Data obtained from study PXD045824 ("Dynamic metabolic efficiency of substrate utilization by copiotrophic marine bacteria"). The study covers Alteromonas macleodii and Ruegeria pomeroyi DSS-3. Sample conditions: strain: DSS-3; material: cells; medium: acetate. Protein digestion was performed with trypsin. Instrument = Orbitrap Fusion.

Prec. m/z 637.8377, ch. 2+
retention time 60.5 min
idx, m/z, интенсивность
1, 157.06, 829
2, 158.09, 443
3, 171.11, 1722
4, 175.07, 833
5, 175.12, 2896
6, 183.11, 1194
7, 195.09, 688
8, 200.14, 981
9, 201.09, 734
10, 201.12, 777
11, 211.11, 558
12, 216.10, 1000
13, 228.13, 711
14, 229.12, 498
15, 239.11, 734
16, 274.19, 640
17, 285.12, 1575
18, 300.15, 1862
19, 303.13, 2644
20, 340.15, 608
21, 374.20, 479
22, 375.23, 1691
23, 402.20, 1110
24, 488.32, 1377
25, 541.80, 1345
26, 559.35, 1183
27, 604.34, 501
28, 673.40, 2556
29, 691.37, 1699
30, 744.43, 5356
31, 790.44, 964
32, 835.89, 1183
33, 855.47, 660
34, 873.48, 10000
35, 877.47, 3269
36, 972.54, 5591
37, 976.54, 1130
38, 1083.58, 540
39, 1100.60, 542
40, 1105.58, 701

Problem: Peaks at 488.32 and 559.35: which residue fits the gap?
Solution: The residue matching the gap of 71.03 is alanine (A), residue mass 71.04.

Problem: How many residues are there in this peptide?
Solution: Residues: 12.

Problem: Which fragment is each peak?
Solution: 175.12: y1, 274.19: y2, 375.23: y3, 488.32: y4, 559.35: y5, 673.40: y6, 744.43: y7, 873.48: y8, 972.54: y9, 1100.60: y10, 175.07: b2, 303.13: b3, 402.20: b4, 158.09: y1-NH3, 855.47: y8-H2O, 1083.58: y10-NH3, 541.80: y10-H2O^2+, 157.06: b2-H2O, 285.12: b3-H2O, 374.20: a4, 183.11: internal TV-H2O, 200.14: internal QV-CO, 201.09: internal EA, 201.12: internal TV, 211.11: internal VE-H2O, 216.10: internal SQ, 228.13: internal QV, 229.12: internal VE

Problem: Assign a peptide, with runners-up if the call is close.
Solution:
1. SSQVEANALTVR: secure, 99%
Another precursor seems to contribute: VAEVSVSTQVTR [z=2] - 171.11: b2, 300.15: b3, 604.34: y5, 691.37: y6, 790.44: y7, 877.47: y8, 976.54: y9, 1105.58: y10